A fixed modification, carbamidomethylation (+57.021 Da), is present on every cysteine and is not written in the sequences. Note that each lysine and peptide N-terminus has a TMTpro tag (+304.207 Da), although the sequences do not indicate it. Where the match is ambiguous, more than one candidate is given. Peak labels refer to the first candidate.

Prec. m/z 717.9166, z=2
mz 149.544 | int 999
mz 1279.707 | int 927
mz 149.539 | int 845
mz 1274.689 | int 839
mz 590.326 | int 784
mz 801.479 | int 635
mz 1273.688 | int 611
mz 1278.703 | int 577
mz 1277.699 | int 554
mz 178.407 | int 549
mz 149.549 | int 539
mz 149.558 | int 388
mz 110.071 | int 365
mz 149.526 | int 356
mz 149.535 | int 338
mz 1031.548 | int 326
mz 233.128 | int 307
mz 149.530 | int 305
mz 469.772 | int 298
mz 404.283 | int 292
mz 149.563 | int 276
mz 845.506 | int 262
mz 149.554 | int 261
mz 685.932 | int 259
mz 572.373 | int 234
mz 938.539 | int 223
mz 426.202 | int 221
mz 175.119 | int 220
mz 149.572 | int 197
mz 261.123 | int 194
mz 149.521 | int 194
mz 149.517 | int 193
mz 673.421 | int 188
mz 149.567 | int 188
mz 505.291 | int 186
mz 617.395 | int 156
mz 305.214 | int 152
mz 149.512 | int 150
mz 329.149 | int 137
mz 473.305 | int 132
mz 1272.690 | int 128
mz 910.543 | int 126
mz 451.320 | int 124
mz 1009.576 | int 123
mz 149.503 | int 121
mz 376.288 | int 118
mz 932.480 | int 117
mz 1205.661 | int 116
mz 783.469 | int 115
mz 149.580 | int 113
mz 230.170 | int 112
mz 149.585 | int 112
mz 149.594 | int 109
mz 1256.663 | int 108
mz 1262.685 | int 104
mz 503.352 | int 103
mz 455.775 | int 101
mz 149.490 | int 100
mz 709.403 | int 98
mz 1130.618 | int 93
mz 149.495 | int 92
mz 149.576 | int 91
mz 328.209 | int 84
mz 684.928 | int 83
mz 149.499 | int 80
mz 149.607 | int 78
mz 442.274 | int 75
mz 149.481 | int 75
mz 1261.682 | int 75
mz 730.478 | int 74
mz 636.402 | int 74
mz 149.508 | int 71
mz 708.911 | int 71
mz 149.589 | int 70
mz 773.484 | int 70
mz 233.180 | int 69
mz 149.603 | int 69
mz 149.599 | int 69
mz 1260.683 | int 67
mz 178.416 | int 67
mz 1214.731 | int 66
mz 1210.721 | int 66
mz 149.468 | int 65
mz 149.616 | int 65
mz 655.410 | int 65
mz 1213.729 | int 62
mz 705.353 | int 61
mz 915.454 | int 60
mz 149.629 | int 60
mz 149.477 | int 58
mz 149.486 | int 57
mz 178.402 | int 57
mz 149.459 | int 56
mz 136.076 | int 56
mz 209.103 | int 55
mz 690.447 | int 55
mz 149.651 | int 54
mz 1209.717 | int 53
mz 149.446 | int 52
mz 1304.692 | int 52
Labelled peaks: 175.119 = y1 +R, 590.326 = y5, 705.353 = y6 +D, 932.480 = y8 +NI, 1031.548 = y9 +V, 404.283 = b1 +V, 503.352 = b2 +V, 617.395 = b3 +N, 730.478 = b4 +I, 845.506 = b5 +D, 915.454 = y8-NH3, 376.288 = a1, 708.911 = p-H2O 2+, 709.403 = p-NH3 2+, 305.214 = tag ion
Putative peptide: VVNIDTNSLR
Reliability: 0.90
PTMs: only the fixed ones; Chemical formula: C55[13C]7H108N16[15N]2O20; Calculated mass: 1433.8163 Da; Mass error: +1.6 ppm; Matched intensity: 15%; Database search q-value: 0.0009

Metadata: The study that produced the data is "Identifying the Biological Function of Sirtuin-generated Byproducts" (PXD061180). The biological material was derived from Homo sapiens. The sample: strain: HCT116; material: cell lysate; extract: soluble fraction after 48-58 °C heat gradient; multiplexed treatments: water control, O-acetyl-ADP-ribose, ADP-ribose, nicotinamide, NAD, AMP (1 mM each). Proteins were digested with trypsin. Mass spectrometer Orbitrap Fusion Lumos, fragmentation HCD.